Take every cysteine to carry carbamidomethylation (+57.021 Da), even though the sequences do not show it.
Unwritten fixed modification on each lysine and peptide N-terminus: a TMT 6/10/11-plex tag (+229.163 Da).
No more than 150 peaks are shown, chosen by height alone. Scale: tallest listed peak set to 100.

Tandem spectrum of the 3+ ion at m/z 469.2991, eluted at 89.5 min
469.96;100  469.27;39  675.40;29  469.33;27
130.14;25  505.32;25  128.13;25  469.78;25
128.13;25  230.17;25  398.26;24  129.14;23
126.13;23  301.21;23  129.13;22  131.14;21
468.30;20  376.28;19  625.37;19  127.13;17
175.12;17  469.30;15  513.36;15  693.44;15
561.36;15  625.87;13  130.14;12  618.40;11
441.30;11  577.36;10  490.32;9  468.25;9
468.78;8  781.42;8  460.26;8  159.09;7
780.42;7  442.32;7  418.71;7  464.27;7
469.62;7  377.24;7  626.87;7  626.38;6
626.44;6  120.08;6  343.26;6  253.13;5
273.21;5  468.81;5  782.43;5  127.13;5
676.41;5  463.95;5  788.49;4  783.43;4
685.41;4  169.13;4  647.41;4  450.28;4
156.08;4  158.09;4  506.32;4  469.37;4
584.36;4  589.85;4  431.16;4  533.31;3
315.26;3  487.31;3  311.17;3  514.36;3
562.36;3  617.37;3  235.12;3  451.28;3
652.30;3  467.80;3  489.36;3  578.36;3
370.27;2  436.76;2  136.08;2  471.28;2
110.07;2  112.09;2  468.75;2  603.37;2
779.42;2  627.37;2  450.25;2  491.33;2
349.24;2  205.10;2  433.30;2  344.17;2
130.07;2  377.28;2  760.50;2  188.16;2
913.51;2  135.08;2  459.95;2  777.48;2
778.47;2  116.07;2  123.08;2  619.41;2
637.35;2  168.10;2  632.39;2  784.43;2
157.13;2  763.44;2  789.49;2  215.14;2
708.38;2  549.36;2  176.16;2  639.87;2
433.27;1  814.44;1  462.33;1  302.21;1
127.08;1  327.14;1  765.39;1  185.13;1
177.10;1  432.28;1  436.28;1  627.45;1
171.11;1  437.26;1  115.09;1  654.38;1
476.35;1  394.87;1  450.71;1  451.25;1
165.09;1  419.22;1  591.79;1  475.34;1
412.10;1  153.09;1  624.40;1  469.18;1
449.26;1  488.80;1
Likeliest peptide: FLANILEK
Reliability: 99%
PTMs: only the fixed ones; Calculated monoisotopic mass: 1404.8746 Da; Error: +0.6 ppm; Explained intensity: 38%; Cleavages seen: 7 of 7; Residues whose order the peaks leave open: none
Peak assignments: 376.28 (y1 +K), 505.32 (y2 +E), 618.40 (y3 +L), 377.24 (b1 +F), 490.32 (b2 +L), 561.36 (b3 +A), 675.40 (b4 +N), 788.49 (b5 +I), 487.31 (y2-18), 349.24 (a1), 462.33 (a2), 647.41 (a4), 760.50 (a5), 469.30 (prec(3+)), 120.08 (imm(F)), 230.17 (cleaved tag), 126.13 (reporter ion), 127.13 (reporter ion), 127.13 (reporter ion), 128.13 (reporter ion), 128.13 (reporter ion), 129.13 (reporter ion), 129.14 (reporter ion), 130.14 (reporter ion), 130.14 (reporter ion), 131.14 (reporter ion), 377.28 (y1+i), 491.33 (b2+i), 506.32 (y2+i), 562.36 (b3+i), 619.41 (y3+i), 676.41 (b4+i), 789.49 (b5+i)

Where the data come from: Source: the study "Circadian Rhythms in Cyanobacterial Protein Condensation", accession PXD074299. The sample was sourced from Synechococcus elongatus PCC 7942 = FACHB-805. Sample conditions: strain: PCC 7942; time: dusk; extract: insoluble pellet fraction. The proteins had been digested by trypsin. How were the spectra acquired? On Orbitrap Fusion Lumos, using HCD.